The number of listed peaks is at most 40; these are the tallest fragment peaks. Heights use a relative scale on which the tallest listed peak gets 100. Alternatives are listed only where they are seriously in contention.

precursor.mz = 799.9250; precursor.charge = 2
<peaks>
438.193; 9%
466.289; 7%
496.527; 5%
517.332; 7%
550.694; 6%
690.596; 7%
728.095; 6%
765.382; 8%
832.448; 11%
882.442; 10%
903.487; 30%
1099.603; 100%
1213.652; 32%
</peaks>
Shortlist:
* LNSANPVADAESIVAK: 90%
Chemical formula: C68H115N19O25
Calculated monoisotopic mass: 1597.8312 Da
Neutral mass: 1597.835 Da
Fragment annotation:
<peaks>
438.193; 9% ?
466.289; 7% ?
496.527; 5% ?
517.332; 7% y5
550.694; 6% ?
690.596; 7% ?
728.095; 6% ?
765.382; 8% ?
832.448; 11% y8
882.442; 10% b9
903.487; 30% y9
1099.603; 100% y11
1213.652; 32% y12
</peaks>

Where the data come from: Sample origin: Arabidopsis thaliana. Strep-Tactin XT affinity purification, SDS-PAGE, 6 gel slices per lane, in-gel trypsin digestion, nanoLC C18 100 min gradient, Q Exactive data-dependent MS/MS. The sample: material: rosette leaf, StrepTactin affinity eluate. The sample was digested using trypsin. Acquisition instrument: Q Exactive.